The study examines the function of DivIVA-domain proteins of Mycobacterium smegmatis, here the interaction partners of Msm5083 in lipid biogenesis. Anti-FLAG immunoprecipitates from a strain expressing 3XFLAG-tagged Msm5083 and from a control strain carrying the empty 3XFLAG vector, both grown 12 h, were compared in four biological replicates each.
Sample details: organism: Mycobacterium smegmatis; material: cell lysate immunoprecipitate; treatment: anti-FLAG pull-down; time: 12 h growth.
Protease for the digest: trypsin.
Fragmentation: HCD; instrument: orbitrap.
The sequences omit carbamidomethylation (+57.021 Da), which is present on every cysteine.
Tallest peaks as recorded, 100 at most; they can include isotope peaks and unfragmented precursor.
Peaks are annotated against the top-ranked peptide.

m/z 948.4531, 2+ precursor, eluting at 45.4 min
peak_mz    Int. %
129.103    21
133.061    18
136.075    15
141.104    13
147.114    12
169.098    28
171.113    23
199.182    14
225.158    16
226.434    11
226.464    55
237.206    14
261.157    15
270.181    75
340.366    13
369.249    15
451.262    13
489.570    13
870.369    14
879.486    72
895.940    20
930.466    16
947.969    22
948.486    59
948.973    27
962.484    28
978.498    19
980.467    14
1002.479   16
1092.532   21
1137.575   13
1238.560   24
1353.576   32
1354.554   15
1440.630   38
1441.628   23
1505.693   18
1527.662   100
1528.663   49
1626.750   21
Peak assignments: y(3) +YLR (451.262), y(7) (879.486), y(10) +DDE (1238.560), y(11) +D (1353.576), y(12) +S (1440.630), y(13) +S (1527.662), y(14) +V (1626.750), b(2) +GL (171.113), b(3) +V (270.181), b(4) +V (369.249), b(9)-H2O (870.369), immonium Y (136.075), y(12) M+1 (1441.628), y(13) M+1 (1528.663)
Proposed sequence: GLVVSSDDDEPVTMYLR
P(correct): 99%
PTMs: none
Chemical formula: C81H130N20O30S
Calculated mass: 1894.8982 Da
Share of listed intensity explained: 49%
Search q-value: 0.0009
Observed mass: 1894.892 Da
Residues whose order the peaks leave open: G1-L2, D8-E10, P11-M14, Y15-R17